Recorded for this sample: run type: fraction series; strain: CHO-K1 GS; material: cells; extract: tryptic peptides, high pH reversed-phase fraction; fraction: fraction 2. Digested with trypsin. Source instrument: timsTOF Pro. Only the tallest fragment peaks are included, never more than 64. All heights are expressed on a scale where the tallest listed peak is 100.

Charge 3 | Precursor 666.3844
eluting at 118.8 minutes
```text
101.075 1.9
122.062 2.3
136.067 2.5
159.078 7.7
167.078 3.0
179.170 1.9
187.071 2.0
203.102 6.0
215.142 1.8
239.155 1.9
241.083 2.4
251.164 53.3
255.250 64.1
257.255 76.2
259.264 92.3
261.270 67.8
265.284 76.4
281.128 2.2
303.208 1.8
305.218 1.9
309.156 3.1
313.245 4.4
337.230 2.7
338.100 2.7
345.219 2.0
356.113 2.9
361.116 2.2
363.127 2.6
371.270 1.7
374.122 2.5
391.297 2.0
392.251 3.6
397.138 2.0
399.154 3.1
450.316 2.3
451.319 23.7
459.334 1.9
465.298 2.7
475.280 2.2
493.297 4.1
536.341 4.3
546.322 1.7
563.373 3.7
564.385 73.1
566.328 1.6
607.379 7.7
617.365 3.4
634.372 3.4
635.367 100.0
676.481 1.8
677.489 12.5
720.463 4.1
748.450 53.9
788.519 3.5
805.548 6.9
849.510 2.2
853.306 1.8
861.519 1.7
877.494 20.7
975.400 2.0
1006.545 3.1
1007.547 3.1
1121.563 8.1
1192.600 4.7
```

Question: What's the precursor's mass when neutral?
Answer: 1996.131 Da, from (m/z − 1.00728) × 3.

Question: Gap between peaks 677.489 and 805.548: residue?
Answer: The spacing comes out at 128.059. That corresponds to glutamine (Q), residue mass 128.059.

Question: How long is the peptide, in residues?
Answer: The peptide has 13 residues.

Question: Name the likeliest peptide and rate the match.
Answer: (tmtpro)-STAALEEDAQILK(tmtpro) [very strong]

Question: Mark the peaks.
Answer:
374.12: internal EED
392.25: b1+
451.32: y1+
465.30: a2+
475.28: b2-H2O+
493.30: b2+
536.34: a3+
546.32: b3-H2O+
617.37: b4-H2O+
635.37: b4+
677.49: y3+
748.45: b5+
788.52: y4-NH3+
805.55: y4+
877.49: b6+
1006.55: b7+
1007.55: b7+ isotope
1121.56: b8+
1192.60: b9+